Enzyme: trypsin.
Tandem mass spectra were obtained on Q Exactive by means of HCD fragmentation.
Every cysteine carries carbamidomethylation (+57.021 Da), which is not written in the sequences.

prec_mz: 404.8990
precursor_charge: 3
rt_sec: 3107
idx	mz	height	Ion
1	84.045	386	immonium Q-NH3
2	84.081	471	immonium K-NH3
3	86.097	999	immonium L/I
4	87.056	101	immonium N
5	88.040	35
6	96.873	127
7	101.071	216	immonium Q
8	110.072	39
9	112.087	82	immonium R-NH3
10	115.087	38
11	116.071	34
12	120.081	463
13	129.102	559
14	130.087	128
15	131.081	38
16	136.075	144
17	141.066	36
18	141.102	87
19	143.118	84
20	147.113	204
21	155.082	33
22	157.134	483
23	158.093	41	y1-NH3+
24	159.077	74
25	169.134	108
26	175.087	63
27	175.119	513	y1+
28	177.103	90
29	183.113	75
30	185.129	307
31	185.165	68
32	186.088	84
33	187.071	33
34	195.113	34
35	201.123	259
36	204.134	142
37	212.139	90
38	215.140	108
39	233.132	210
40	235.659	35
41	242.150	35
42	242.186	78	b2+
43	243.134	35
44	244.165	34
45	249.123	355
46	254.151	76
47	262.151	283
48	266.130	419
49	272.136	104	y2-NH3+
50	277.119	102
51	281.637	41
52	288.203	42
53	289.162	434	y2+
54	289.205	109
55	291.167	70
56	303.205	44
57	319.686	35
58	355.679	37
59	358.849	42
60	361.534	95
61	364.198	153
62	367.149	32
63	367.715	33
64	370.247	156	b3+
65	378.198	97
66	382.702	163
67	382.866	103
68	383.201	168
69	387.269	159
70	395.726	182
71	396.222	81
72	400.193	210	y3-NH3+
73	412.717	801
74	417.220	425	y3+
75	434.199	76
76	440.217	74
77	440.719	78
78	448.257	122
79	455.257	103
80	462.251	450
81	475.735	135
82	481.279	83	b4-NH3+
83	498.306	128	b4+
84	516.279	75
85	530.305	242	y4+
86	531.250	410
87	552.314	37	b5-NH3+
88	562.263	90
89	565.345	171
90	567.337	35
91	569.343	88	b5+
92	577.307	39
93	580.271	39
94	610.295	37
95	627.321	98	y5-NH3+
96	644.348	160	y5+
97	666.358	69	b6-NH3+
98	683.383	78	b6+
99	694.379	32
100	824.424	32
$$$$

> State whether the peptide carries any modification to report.
The answer is no.

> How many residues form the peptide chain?
10 residues long.

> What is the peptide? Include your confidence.
KLQQANLQNR, firm

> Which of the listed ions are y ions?
y1, y2, y3, y4 and y5.

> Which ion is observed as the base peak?
m/z 86.097 corresponds to immonium L/I, i.e. the immonium ion of leucine or isoleucine.

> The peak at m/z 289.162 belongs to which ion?
m/z 289.162, ion y2+, the last 2 residues (NR), charge 1+.

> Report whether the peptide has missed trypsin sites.
1 left uncut: after K1.